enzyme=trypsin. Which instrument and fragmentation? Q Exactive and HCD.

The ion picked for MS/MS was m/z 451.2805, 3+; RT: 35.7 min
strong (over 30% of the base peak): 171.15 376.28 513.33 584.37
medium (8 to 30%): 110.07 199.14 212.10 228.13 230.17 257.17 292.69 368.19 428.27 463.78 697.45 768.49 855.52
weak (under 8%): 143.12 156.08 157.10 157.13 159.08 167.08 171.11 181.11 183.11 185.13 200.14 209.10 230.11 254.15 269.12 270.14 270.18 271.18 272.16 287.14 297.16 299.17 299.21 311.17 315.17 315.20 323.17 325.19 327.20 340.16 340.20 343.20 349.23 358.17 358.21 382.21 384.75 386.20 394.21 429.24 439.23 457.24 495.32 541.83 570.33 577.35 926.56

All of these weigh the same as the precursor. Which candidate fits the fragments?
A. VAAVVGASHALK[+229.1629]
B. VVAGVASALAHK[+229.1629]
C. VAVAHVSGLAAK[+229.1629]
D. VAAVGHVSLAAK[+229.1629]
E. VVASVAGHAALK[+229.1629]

Answer: B (VVAGVASALAHK[+229.1629]).

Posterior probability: 0.99
Peak annotations: y1 +K[+229.1629] (376.28), y2 +H (513.33), y2²⁺ (257.17), y3 +A (584.37), y3²⁺ (292.69), y4 +L (697.45), y4²⁺ (349.23), y5 +A (768.49), y5²⁺ (384.75), y6 +S (855.52), y6²⁺ (428.27), y7 +A (926.56), y7²⁺ (463.78), y9²⁺ +GV (541.83), y10²⁺ +A (577.35), b2 +VV (199.14), b3 +A (270.18), b4 +G (327.20), y2-H2O (495.32), a2 (171.15), a4 (299.21), internal-VA-CO (143.12), internal-GV (157.10), internal-AL-CO (157.13), internal-AS (159.08), internal-VA (171.11), internal-AH-CO (181.11), internal-AL (185.13), internal-AH (209.10), internal-ASA-H2O (212.10), internal-VAG (228.13), internal-ASA (230.11), internal-SAL-H2O (254.15), internal-SAL (272.16), internal-AGVA (299.17), internal-GVAS (315.17), internal-ASAL (343.20), imm H (110.07), intact tag (230.17)